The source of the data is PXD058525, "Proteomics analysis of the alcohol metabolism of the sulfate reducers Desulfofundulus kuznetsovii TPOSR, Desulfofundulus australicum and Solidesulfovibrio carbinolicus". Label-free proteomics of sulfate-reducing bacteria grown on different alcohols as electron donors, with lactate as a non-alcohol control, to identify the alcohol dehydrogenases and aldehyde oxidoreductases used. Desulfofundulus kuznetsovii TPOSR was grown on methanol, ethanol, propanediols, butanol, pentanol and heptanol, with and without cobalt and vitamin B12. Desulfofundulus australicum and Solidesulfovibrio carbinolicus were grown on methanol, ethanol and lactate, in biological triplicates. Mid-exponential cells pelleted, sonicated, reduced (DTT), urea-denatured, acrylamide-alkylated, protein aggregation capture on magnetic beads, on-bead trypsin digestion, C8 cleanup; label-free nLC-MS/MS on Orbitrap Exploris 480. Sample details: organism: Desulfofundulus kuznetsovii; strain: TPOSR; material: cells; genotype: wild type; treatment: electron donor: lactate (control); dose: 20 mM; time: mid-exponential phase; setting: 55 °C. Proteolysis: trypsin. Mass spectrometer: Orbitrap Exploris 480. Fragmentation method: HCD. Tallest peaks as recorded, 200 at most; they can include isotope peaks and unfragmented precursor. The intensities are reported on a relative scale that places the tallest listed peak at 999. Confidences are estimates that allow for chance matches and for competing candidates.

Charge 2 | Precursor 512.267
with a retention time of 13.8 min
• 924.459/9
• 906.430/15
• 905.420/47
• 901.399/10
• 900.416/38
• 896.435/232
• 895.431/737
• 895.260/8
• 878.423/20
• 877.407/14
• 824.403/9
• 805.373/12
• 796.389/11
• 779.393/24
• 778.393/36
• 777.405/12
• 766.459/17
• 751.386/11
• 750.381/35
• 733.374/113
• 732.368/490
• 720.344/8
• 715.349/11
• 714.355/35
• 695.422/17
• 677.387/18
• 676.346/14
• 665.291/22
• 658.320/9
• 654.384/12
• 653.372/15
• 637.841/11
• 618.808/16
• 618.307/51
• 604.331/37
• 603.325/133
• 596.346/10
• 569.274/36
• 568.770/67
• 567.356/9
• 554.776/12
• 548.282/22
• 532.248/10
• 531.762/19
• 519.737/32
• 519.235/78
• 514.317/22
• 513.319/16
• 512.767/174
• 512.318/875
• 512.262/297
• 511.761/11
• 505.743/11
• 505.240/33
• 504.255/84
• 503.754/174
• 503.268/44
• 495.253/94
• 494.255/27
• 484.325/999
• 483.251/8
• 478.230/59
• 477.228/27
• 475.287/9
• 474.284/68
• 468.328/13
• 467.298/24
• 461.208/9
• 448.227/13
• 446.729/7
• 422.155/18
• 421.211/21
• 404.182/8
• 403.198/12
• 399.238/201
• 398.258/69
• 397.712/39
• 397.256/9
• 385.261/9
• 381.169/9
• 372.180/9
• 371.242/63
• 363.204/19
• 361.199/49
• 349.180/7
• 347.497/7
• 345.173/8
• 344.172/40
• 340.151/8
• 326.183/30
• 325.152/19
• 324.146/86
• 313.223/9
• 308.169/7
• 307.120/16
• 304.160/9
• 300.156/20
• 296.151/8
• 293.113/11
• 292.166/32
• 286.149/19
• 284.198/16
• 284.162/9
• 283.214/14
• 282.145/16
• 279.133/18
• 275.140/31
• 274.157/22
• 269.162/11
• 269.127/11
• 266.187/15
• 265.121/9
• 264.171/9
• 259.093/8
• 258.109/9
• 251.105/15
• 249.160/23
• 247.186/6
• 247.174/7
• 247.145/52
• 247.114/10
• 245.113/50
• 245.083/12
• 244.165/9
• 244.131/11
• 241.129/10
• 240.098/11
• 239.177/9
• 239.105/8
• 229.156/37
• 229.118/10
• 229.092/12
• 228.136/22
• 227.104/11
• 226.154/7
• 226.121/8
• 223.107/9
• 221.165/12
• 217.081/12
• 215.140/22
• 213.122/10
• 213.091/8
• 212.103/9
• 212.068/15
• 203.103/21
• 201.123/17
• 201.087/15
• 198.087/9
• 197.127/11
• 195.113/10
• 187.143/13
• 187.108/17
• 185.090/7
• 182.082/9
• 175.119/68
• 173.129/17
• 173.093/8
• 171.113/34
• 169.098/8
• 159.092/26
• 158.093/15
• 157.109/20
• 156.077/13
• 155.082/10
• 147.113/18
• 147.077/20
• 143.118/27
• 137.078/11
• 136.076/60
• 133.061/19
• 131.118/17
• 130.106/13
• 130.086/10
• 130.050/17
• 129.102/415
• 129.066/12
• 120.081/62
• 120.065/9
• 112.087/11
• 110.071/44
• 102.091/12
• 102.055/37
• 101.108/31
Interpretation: KYEEIWR
Est. probability: 0.98
Modifications: none
Molecular formula: C48H70N12O13
Calculated monoisotopic mass: 1022.5185 Da
From protein: Ribosomal RNA small subunit methyltransferase I (rsmI, A0A1M6HV64)
Protein positions: 193-199
Fragment annotation: y(6)+ at 895.431, y(5)+ at 732.368, y(6)+ isotope at 896.435, precursor-NH3++ at 503.754, y(4)+ at 603.325, y(5)+ isotope at 733.374, precursor-NH3++ isotope at 504.255, y(1)+ at 175.119, y(3)+ at 474.284, imm Y at 136.076, y(2)+ at 361.199, precursor-H2O++ at 503.268, y(2)-NH3+ at 344.172, imm E at 102.055, y(4)+ isotope at 604.331, y(5)-H2O+ at 714.355, b(2)+ at 292.166, a(1)+ at 101.108, b(2)-NH3+ at 275.140, imm W at 159.092, b(2)-H2O+ at 274.157, b(3)+ at 421.211, y(1)-H2O+ at 157.109, YEE internal at 422.155, y(1)-NH3+ at 158.093, b(3)-H2O+ at 403.198, y(5)-NH3+ at 715.349, imm R-NH3 at 112.087, imm Y isotope at 137.078, a(2)+ at 264.171, EEI internal at 372.180, y(3)+ isotope at 475.287, y(2)-NH3+ isotope at 345.173, b(3)-NH3+ at 404.182